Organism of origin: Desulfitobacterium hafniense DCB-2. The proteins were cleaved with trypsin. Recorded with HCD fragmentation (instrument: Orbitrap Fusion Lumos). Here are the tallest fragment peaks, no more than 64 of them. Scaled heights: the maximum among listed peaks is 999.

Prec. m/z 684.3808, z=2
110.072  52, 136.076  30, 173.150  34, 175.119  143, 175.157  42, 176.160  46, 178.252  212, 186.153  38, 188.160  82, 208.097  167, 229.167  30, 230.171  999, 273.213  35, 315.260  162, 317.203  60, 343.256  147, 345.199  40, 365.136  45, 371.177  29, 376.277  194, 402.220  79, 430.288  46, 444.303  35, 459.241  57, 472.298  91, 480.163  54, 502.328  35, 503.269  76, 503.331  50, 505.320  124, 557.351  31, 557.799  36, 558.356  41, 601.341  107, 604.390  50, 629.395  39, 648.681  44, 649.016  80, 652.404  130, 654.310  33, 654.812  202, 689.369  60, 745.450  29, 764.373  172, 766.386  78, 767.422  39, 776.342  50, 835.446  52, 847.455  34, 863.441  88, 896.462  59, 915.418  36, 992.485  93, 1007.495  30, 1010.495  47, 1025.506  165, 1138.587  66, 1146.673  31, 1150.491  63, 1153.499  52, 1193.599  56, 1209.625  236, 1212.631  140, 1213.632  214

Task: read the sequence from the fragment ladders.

A neutral mass of 1366.747 Da follows from the precursor at m/z 684.3808 with charge 2+.

y series | from C-terminus | start H2O + H+ (19.018):
y1 376.277: +357.259 = K(+229.16)
y2 505.320: +129.043 = E
y3 604.390: +99.070 = V
y4 767.422: +163.032 = M(+31.99)
y5 896.462: +129.040 = E
y6 1025.506: +129.044 = E
Subtract the last y ion from the whole peptide (MH+): 342.25 = L/I with the terminal +229.16

Take a proton (1.007) as the start and read the b series from the N-terminus:
b1 343.256: +342.249 = L/I with the terminal +229.16
b2 472.298: +129.042 = E
b3 601.341: +129.043 = E
b4 764.373: +163.032 = M(+31.99)
b5 863.441: +99.068 = V
b6 992.485: +129.044 = E
From the last b ion to the whole peptide (MH+ - H2O): 357.26 = K(+229.16)

It matches (+229.16)-IEEM(+31.99)VEK(+229.16), which is 1366.742 Da by calculation. Caveat: nothing in these steps tells L from I.

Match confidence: fairly confident, 90%
Explained peaks: 230.171: tag ion; 315.260: a(1); 343.256: b(1); 376.277: y(1); 444.303: a(2); 472.298: b(2); 505.320: y(2); 601.341: b(3); 604.390: y(3); 764.373: b(4); 767.422: y(4); 835.446: a(5); 863.441: b(5); 896.462: y(5); 992.485: b(6); 1007.495: y(6)-H2O; 1025.506: y(6)